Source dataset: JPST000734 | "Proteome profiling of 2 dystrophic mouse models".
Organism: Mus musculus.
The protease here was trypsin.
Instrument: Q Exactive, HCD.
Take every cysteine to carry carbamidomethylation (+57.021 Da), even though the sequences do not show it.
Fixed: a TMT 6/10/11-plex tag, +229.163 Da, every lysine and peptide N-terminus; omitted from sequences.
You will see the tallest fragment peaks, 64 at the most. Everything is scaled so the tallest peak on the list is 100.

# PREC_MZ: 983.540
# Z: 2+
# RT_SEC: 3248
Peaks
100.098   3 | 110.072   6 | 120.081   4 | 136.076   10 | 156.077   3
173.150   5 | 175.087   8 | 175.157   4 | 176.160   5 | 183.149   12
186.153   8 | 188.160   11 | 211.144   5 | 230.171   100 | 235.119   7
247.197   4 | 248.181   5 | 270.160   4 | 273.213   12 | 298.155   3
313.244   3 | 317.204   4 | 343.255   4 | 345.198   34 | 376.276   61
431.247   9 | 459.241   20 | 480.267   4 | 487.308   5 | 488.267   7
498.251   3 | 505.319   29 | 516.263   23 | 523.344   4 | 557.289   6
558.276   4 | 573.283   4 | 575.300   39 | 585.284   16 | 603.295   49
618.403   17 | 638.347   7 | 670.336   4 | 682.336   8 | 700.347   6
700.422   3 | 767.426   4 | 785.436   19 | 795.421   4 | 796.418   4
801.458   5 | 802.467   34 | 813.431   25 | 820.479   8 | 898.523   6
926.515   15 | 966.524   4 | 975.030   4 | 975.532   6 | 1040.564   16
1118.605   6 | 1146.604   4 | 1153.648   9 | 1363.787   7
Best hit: DNGSPILGYW[+15.9949]LEK
Estimated confidence: 90%
Competing matches: none close
Modified residues: oxidation on W10
Molecular formula: C85[13C]8H142N18[15N]2O26
Theoretical neutral mass: 1965.0613 Da
Explained intensity: 80%
Bonds covered: 11 of 12
Taxon: Mus musculus
Observed mass: 1965.065 Da
Order not shown by the fragments: G8-Y9
Identified fragments: imm(Y) (136.076), internal-PI-CO (183.149), internal-PI (211.144), whole tag (230.171), a1 (317.204), b1 (345.198), y1 (376.276), a2 (431.247), b2 (459.241), y2-H2O (487.308), a3 (488.267), b3-H2O (498.251), y2 (505.319), b3 (516.263), a4 (575.300), b4-H2O (585.284), b4 (603.295), y3 (618.403), b5-H2O (682.336), b5 (700.347), a6 (785.436), b6-H2O (795.421), y4-H2O (802.467), b6 (813.431), y4 (820.479), a7 (898.523), b7 (926.515), parent-NH3²⁺ (975.030), parent-NH3²⁺ M+1 (975.532), y6 (1040.564), a9 (1118.605), b9 (1146.604), y7 (1153.648), y9 (1363.787)